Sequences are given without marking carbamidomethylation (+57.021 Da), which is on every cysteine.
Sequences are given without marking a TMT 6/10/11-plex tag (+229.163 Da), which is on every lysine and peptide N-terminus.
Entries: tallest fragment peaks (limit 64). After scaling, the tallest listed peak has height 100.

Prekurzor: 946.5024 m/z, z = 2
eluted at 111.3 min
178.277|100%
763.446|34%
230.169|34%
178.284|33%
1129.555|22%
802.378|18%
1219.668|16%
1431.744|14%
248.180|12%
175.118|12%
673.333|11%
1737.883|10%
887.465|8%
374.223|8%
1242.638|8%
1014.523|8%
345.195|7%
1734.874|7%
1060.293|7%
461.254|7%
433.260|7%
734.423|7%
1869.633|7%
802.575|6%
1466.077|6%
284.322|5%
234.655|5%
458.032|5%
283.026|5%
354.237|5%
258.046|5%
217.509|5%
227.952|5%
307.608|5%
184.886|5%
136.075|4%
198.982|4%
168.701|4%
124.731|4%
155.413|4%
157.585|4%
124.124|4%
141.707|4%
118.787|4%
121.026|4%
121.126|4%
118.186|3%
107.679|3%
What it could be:
- SGSPDELVDLFGISAR (prob. 0.95)
PTMs: only the fixed ones
Monoisotopic mass: 1890.9890 Da
Cleavages seen: 8 of 15
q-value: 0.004
Precursor neutral mass: 1890.990 Da
Labelled peaks:
178.277|100% (?)
763.446|34% (y7)
230.169|34% (whole tag)
178.284|33% (?)
1129.555|22% (b9)
802.378|18% (b6)
1219.668|16% (y11)
1431.744|14% (y13)
248.180|12% (?)
175.118|12% (y1)
673.333|11% (b5)
1737.883|10% (?)
887.465|8% (?)
374.223|8% (b2)
1242.638|8% (b10)
1014.523|8% (b8)
345.195|7% (?)
1734.874|7% (?)
1060.293|7% (?)
461.254|7% (b3)
433.260|7% (a3)
734.423|7% (?)
1869.633|7% (?)
802.575|6% (?)
1466.077|6% (?)
284.322|5% (?)
234.655|5% (?)
458.032|5% (?)
283.026|5% (?)
354.237|5% (?)
258.046|5% (?)
217.509|5% (?)
227.952|5% (?)
307.608|5% (?)
184.886|5% (?)
136.075|4% (?)
198.982|4% (?)
168.701|4% (?)
124.731|4% (?)
155.413|4% (?)
157.585|4% (?)
124.124|4% (?)
141.707|4% (?)
118.787|4% (?)
121.026|4% (?)
121.126|4% (?)
118.186|3% (?)
107.679|3% (?)

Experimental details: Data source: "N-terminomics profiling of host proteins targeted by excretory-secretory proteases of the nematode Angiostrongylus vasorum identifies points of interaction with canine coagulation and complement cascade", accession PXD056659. Species listed for the study: Canis lupus familiaris and Angiostrongylus vasorum. Sample conditions: material: serum; health: healthy; tmt channels: Angiostrongylus vasorum ESP-treated and PBS control, 5 dogs each; extract: post-polymer N-terminal peptides (TAILS). Peptides were generated by digestion with trypsin. Fragment spectra were generated by HCD and measured on Orbitrap Fusion Lumos.